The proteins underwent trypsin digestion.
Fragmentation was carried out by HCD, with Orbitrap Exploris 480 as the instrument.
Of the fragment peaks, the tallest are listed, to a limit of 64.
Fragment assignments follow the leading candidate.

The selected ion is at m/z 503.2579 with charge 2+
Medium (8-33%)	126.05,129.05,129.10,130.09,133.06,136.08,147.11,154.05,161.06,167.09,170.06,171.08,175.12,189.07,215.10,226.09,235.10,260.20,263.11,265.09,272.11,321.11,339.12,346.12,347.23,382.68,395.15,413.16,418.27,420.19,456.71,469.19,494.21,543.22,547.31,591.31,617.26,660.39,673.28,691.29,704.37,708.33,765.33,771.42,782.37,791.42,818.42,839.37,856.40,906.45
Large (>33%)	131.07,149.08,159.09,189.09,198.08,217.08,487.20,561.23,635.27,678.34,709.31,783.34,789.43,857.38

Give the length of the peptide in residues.
Residues: 9.

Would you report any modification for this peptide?
No, none.

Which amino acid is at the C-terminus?
Lysine [K].

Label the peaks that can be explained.
y1-H2O: 129.10
y1-NH3: 130.09
y1: 147.11
a2: 189.09
b2: 217.08
y2: 260.20
b3: 346.12
y3: 347.23
y4: 418.27
y5: 547.31
y6: 660.39
y7-H2O: 771.42
y7: 789.43

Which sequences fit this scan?
SEELEASLK, 99%

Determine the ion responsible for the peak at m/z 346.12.
mz=346.12; ion=b3; description=the first 3 residues (SEE), charge 1+

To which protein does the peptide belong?
Major facilitator superfamily (MFS) profile domain-containing protein (Mp_6g14990, A0AAF6BS65), residues 231 to 239 (other genes whose proteins hold it: 1).